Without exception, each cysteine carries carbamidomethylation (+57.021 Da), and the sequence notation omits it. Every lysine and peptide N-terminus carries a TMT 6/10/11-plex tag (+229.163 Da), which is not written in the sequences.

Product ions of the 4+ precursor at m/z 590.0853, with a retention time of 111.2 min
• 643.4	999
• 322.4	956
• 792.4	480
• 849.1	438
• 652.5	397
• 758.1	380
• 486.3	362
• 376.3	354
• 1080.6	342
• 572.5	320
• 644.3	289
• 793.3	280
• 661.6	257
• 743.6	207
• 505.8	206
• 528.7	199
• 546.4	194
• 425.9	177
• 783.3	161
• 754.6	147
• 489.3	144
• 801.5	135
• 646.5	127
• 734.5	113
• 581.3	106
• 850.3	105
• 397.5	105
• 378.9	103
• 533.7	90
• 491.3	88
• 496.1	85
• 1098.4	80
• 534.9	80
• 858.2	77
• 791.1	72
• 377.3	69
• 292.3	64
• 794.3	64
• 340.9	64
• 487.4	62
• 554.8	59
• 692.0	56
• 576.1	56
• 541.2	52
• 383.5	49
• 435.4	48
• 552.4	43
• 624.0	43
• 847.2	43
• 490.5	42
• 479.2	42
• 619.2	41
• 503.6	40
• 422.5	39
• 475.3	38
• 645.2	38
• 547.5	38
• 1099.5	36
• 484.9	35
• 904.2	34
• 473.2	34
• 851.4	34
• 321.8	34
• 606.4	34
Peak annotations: 376.3 -> y1 +K; 489.3 -> y2 +L; 546.4 -> y3 +G; 643.4 -> y4 +P; 322.4 -> y4++; 378.9 -> y5++ +L; 754.6 -> y12++; 783.3 -> y13++ +G; 486.3 -> b2 +QQ; 425.9 -> b6++; 758.1 -> b12++; 801.5 -> b13++ +S; 552.4 -> b9-H3PO4++; 652.5 -> b11-H3PO4++; 792.4 -> b13-H2O++; 849.1 -> b14-H2O++; 377.3 -> y1 iso1; 487.4 -> b2 iso1; 490.5 -> y2 iso1; 547.5 -> y3 iso1; 644.3 -> y4 iso1
Call: QQPPLGPSS(ph)SLLSLPGLK 45%; or QQPPLGPS(ph)SSLLSLPGLK 35%; or QQPPLGPSSS(ph)LLSLPGLK 15%
Same sequence; the site is what is uncertain.
Protein's organism: Homo sapiens

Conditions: The sample comes from Homo sapiens. Sample details: strain: HEK293T; material: cells; extract: phosphopeptide enrichment (Fe-NTA); fraction: 1. Enzymatic digestion was performed using trypsin. How were the spectra acquired? On Orbitrap Fusion Lumos, using CID. Fragment tolerance: 0.5 m/z.